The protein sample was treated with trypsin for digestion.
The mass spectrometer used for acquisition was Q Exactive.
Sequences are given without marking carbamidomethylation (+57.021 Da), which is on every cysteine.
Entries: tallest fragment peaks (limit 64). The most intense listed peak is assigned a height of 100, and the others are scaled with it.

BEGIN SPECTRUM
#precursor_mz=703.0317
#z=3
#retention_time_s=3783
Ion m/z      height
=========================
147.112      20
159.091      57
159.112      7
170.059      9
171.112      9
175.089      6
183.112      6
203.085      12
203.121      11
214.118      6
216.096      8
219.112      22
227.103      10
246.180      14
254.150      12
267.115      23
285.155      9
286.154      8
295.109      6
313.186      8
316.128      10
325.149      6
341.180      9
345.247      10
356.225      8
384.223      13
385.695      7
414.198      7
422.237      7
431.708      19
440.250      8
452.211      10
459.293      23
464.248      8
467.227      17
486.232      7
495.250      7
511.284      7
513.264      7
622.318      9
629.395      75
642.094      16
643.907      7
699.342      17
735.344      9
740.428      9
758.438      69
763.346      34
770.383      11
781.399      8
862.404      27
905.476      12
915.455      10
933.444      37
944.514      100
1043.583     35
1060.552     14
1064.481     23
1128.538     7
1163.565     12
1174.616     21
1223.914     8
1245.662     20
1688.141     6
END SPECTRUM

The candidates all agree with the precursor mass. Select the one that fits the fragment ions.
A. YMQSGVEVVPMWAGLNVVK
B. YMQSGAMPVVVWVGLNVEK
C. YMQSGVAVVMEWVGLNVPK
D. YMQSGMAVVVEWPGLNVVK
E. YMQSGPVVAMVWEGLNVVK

E
b and y ions matched in the spectrum: 6 for A, 7 for B, 2 for C, 6 for D and 16 for E.

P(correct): 99%
Interpreted peaks:
147.11: y1
246.18: y2
345.25: y3
459.29: y4
629.40: y6
758.44: y7
944.51: y8
1043.58: y9
1174.62: y10
1245.66: y11
295.11: b2
763.35: b7
862.40: b8
933.44: b9
1064.48: b10
1163.57: b11
740.43: y7-H2O
464.25: y8-NH3(2+)
267.12: a2
735.34: a7
171.11: int VA
175.09: int AM-CO
203.09: int AM
214.12: int NV
216.10: int QS
254.15: int GPV
285.16: int GLN
286.15: int VW
313.19: int NVV
316.13: int WE
341.18: int SGPV
384.22: int GLNV
414.20: int EGLN
486.23: int WEGL
159.09: imm. W